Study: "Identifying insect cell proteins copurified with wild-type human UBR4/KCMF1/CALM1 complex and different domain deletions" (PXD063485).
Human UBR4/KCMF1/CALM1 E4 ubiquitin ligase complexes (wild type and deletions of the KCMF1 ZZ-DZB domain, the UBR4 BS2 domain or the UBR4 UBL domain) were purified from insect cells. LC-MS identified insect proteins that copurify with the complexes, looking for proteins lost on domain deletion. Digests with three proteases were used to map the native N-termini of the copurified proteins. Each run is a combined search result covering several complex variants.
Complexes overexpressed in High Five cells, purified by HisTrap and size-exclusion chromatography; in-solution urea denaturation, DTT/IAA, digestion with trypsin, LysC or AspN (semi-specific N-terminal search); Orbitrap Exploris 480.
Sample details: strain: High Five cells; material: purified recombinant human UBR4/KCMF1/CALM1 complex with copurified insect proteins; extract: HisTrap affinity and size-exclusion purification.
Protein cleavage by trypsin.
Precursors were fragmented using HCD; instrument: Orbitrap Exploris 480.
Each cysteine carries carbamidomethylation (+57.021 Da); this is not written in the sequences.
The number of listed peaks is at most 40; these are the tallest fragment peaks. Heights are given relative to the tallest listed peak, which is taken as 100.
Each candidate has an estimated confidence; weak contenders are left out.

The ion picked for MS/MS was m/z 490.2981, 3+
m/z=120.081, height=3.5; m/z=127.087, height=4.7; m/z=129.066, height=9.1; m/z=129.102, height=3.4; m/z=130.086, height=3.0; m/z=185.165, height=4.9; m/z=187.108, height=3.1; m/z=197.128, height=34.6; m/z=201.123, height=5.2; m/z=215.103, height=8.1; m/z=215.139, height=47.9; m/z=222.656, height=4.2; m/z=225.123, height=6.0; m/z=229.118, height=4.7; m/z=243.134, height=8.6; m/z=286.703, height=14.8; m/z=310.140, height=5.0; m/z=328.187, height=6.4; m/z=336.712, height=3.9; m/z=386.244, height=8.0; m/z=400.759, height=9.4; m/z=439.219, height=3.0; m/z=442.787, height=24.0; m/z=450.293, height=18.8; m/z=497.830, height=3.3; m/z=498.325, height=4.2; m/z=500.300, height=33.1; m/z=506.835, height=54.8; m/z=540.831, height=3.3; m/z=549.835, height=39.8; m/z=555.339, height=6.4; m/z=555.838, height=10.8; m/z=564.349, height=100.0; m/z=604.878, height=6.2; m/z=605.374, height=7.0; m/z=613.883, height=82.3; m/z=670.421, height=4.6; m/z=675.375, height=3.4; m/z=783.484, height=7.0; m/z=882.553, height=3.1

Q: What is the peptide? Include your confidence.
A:
- EIVDLVLDRIRK (prob. 99%)

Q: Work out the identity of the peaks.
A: {"y4++": 286.703, "y6++": 400.759, "y7++": 450.293, "y8++": 506.835, "y9++": 564.349, "y10++": 613.883, "y11++": 670.421, "b2": 243.134, "y1-H2O": 129.102, "y1-NH3": 130.086, "y6-NH3": 783.484, "y7-NH3": 882.553, "y8-H2O++": 497.830, "y8-NH3++": 498.325, "y9-H2O++": 555.339, "y9-NH3++": 555.838, "y10-H2O++": 604.878, "y10-NH3++": 605.374, "b2-H2O": 225.123, "b4-H2O": 439.219, "a2": 215.139, "VD-CO internal": 187.108, "DL-CO internal": 201.123, "VD internal": 215.103, "DL internal": 229.118, "IVD internal": 328.187}

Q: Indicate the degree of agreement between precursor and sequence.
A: With a calculated m/z of 490.2997, the error comes to -3.3 ppm.

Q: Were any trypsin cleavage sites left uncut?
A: 2 missed, following R9 and R11.